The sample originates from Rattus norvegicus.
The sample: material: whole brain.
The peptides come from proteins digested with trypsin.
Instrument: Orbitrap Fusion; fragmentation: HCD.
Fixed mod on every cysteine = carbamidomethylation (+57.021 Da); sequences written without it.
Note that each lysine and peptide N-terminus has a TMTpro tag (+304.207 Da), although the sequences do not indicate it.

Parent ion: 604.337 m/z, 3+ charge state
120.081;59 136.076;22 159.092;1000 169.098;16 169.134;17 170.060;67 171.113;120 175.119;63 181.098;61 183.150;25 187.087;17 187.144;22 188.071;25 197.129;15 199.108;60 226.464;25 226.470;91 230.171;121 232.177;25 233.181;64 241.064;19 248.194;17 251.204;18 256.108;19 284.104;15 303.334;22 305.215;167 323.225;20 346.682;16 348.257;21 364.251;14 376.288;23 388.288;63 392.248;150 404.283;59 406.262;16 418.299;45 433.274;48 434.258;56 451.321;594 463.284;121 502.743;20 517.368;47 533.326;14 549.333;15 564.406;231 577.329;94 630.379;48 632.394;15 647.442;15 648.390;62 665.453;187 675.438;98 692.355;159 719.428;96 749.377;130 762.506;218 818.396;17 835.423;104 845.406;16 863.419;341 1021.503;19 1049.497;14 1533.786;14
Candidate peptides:
1) SANDGNWPTLK: near certain
Elemental formula: C68[13C]14H129N17[15N]4O24 | Calculated mass: 1809.9870 Da | Matched intensity: 71% | Backbone bonds with an ion: 10 of 10 | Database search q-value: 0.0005 | Organism: Rattus norvegicus | Residues the ladder does not order: none
Peaks accounted for: Imm-W at 159.092; int(PT-CO) at 171.113; int(PT-H2O) at 181.098; int(PT) at 199.108; cleaved tag at 305.215; a1 at 364.251; b1 at 392.248; y1 at 451.321; b2 at 463.284; a3 at 549.333; y2 at 564.406; b3 at 577.329; y3-H2O at 647.442; y3 at 665.453; b4 at 692.355; b5 at 749.377; y4 at 762.506; a6 at 835.423; b6-H2O at 845.406; b6 at 863.419; a7 at 1021.503; b7 at 1049.497